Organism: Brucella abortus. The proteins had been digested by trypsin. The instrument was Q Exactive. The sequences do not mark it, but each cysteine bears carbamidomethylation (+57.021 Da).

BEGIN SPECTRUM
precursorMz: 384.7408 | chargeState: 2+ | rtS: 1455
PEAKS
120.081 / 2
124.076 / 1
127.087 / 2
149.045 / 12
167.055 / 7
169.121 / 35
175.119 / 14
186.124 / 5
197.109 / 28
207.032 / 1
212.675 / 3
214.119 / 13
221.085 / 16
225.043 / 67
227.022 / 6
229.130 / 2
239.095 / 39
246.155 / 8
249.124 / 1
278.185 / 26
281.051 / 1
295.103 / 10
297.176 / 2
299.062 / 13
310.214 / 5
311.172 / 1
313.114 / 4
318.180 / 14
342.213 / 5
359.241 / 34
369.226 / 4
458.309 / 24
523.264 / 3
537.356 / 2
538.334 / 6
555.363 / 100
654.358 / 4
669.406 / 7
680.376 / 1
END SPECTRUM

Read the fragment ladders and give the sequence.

The precursor at m/z 384.7408 with charge 2+ has a neutral mass of 767.467 Da.

From the C-terminus, the y series, with water plus one proton (19.018) as its origin:
y1 175.119: +156.101 = R
y2 246.155: +71.036 = A
y3 359.241: +113.086 = L/I
y4 458.309: +99.068 = V
y5 555.363: +97.054 = P
y6 669.406: +114.043 = N
Last y -> MH+ (whole peptide): 99.07 = V

b series, reading in from the N-terminus, initial value a proton (1.007):
b2 214.119: +213.112 = a gap that could be G + R, or N + V
b3 311.172: +97.053 = P

The matching peptide is VNPVLAR; 767.465 Da is its calculated mass. The steps do not tell L from I, so the letters chosen there are not shown by the ladders.

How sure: almost certain, 99%
Peak labels: {"y5": 555.363, "y3": 359.241, "y5²⁺": 278.185, "y4": 458.309, "y1": 175.119, "b2": 214.119, "y2": 246.155, "y6": 669.406, "y5-NH3": 538.334, "a2": 186.124, "y3-NH3": 342.213, "internal PVL": 310.214, "y2-NH3": 229.130, "b3": 311.172}